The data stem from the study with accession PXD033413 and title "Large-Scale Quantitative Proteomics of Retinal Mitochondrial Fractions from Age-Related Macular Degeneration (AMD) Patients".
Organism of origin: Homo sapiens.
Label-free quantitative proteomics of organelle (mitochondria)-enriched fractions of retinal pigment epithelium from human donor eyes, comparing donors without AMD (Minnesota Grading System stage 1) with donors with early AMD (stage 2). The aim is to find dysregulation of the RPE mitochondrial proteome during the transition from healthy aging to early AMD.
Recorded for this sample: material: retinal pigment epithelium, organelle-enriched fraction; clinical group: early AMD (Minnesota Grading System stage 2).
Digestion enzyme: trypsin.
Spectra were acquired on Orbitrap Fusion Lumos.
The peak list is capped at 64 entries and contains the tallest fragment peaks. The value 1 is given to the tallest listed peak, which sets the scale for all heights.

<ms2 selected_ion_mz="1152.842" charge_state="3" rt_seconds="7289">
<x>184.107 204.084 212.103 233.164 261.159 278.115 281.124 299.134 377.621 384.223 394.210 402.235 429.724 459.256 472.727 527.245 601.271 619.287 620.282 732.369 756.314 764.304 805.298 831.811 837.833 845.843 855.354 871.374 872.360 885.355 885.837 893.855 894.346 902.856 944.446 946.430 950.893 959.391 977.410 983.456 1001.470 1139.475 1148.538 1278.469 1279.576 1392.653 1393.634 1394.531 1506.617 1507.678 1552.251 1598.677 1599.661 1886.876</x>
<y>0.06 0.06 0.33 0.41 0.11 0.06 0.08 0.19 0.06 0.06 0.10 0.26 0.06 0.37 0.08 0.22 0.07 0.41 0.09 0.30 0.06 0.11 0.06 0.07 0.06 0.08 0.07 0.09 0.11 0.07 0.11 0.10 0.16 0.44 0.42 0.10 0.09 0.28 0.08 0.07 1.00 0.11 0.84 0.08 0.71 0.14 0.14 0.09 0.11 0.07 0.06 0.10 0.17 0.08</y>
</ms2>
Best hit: LFPNSLDQTDMHGDSEYNIMFGPDIC[+57.0215]GPGTK
P(correct): 0.90
Lower-ranked matches: none
PTMs: carbamidomethylation on C26 | Elemental formula: C149H222N38O51S3 | Monoisotopic mass: 3455.5108 Da | Matched intensity: 65% | Backbone bonds with an ion: 10 of 30 | Measured neutral mass: 3455.504 Da | Stretches of unproven order: L1-F2, P3-N18, P23-D24, P28-K31
Fragment matches:
m/z 184.107: PN-CO internal
m/z 212.103: PN internal
m/z 233.164: a2
m/z 261.159: b2
m/z 278.115: YN internal
m/z 281.124: PNS-H2O internal
m/z 299.134: PNS internal
m/z 384.223: y4-H2O
m/z 402.235: y4
m/z 459.256: y5
m/z 472.727: y9++
m/z 527.245: PNSLD internal
m/z 601.271: y6-H2O
m/z 619.287: y6
m/z 732.369: y7
m/z 944.446: y9
m/z 983.456: y10-H2O
m/z 1001.470: y10
m/z 1148.538: y11
m/z 1279.576: y12
m/z 1392.653: y13
m/z 1598.677: y29++